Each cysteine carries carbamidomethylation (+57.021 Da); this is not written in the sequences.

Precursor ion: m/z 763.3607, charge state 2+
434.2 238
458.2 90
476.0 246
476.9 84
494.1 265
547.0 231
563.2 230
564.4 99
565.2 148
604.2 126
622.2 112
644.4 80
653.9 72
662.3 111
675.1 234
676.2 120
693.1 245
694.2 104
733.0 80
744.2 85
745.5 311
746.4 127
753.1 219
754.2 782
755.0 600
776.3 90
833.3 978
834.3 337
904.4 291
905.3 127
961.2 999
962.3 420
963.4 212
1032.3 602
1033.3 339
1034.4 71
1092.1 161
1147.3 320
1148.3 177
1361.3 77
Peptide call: YGSADAGAGNVESTVK, probability 99%
Mods: none | Monoisotopic mass: 1524.7056 Da | Intensity explained: 79% | Backbone bonds with an ion: 9 of 15 | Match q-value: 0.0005
Explained peaks: y10 = 961.2; y8 = 833.3; precursor-H2O^2 = 754.2; y11 = 1032.3; y10 isotope = 962.3; y11 isotope = 1033.3; y8 isotope = 834.3; y12 = 1147.3; y9 = 904.4; b5 = 494.1; b5-H2O = 476.0; b8 = 693.1; y4 = 434.2; b8-H2O = 675.1; b6-H2O = 547.0; y5 = 563.2; y12 isotope = 1148.3; b6 = 565.2; y9 isotope = 905.3; b7-H2O = 604.2; b8-H2O isotope = 676.2; b7 = 622.2; y6 = 662.3; b8 isotope = 694.2; y7 = 776.3; b5-H2O isotope = 476.9; y14-H2O^2 or y6-H2O = 644.4; b15-H2O = 1361.3

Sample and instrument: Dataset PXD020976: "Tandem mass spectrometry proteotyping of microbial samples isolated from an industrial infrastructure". The sample was digested using trypsin. Acquisition was done on LTQ Orbitrap. Fragments were measured at unit resolution, so match them within 0.5 m/z.